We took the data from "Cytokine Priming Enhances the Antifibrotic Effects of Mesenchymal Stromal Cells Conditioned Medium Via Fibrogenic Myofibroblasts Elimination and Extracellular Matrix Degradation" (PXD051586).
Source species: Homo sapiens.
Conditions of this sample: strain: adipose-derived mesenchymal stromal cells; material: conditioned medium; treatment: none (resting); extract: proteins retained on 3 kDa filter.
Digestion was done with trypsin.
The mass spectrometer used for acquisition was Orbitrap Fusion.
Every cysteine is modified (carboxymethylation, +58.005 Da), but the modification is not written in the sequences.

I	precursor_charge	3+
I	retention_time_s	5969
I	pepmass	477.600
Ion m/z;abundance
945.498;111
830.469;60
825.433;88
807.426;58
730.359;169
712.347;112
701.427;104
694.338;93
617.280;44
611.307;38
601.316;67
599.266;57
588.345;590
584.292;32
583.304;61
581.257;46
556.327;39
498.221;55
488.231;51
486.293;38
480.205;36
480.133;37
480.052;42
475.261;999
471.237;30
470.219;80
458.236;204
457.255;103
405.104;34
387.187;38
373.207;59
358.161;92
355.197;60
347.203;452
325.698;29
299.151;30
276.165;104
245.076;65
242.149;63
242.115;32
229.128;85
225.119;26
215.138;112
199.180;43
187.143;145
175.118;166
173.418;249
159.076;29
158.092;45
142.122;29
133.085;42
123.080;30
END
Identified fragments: y1 at 175.118, y2 at 276.165, y3 at 347.203, y4 at 475.261, y5 at 588.345, y6 at 701.427, y7 at 830.469, y8 at 945.498, b2 at 215.138, b4 at 373.207, b5 at 486.293, b6 at 601.316, b7 at 730.359, y1-NH3 at 158.092, y4-H2O at 457.255, y4-NH3 at 458.236, y4-H2O++ at 229.128, b4-H2O at 355.197, b6-H2O at 583.304, b7-H2O at 712.347, b8-H2O at 825.433, a2 at 187.143, int SA at 159.076, int LQ at 242.149, int DE at 245.076, int LDE at 358.161, int SALD at 387.187
Sequences that fit:
1. LTSALDELLQATR 0.99
Share of listed intensity explained: 77%; Cleavages seen: 10 of 12; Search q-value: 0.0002; Protein: Pentraxin-related protein PTX3 (PTX3, P26022); Location: 113-125; Taxon: Homo sapiens; Order taken from the database: L1-T2, S3-A4